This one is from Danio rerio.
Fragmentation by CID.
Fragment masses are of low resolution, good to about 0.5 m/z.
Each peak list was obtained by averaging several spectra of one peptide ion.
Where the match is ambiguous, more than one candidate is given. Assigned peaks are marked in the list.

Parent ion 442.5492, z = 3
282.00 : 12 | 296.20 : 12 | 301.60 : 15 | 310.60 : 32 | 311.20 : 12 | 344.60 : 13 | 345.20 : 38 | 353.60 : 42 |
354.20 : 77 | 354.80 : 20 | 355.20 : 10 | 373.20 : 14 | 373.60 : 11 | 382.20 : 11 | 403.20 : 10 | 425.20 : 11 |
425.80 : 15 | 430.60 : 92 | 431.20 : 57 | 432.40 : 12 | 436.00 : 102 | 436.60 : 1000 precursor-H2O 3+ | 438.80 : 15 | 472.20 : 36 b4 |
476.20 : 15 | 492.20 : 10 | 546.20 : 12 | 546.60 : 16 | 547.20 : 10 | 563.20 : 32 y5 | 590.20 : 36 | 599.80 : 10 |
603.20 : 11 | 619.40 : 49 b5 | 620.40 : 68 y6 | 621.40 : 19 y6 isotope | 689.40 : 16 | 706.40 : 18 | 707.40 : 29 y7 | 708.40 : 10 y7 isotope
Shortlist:
* KVDEFSGSNQSK (prob. 99%)
PTMs: none | Chemical formula: C55H88N16O22